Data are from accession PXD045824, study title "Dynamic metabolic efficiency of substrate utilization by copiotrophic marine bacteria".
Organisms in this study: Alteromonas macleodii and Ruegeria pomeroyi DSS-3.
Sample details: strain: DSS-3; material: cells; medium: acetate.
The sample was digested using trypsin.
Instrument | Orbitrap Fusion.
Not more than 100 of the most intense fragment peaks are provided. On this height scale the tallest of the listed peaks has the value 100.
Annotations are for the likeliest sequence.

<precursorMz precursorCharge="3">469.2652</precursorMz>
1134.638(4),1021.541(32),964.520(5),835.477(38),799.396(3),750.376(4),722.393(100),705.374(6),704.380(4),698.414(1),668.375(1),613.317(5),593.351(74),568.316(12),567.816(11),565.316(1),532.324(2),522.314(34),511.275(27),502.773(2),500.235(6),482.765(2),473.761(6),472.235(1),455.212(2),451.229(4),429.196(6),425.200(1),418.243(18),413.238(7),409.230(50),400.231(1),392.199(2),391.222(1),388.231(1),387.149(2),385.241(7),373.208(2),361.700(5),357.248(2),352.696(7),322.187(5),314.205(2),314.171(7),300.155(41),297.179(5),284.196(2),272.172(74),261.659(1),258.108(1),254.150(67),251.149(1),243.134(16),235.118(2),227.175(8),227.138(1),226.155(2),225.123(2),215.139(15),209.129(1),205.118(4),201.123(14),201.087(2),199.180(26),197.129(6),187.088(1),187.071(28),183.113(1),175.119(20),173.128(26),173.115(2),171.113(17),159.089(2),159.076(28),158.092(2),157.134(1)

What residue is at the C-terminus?
Arginine, R.

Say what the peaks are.
y6+ at 722.393, y2+ at 272.172, y5+ at 593.351, b3-H2O+ at 254.150, y3+ at 409.230, int(LGE) at 300.155, y7+ at 835.477, y4+ at 522.314, y9+ at 1021.541, int(GE) at 187.071, b2+ at 159.076, y9++ at 511.275, int(LL-CO) at 199.180, int(SL-CO) at 173.128, y1+ at 175.119, y7++ at 418.243, int(LG) at 171.113, int(EI) at 243.134, int(EI-CO) at 215.139, int(SL) at 201.123, b11++ iso1 at 568.316, b11++ at 567.816, int(LL) at 227.175, int(IEA) at 314.171, y6-H2O++ at 352.696, b4+ at 385.241, int(LLGE) at 413.238, int(GEIE) at 429.196, y8-H2O++ at 473.761, y6++ at 361.700, y8+ at 964.520, y5++ at 297.179, int(ALH) at 322.187, y6-H2O+ at 704.380, int(EALH) at 451.229, y3++ at 205.118, int(LLG) at 284.196, a4+ at 357.248, y3-NH3+ at 392.199, int(EA) at 201.087, int(EI-H2O) at 225.123, int(SLL) at 314.205, y8++ at 482.765, y1-NH3+ at 158.092, int(HP) at 235.118, y4++ at 261.659, int(LH) at 251.149, y3-H2O+ at 391.222, int(SL-H2O) at 183.113

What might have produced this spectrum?
ASLLGEIEALHPR (prob. 99%)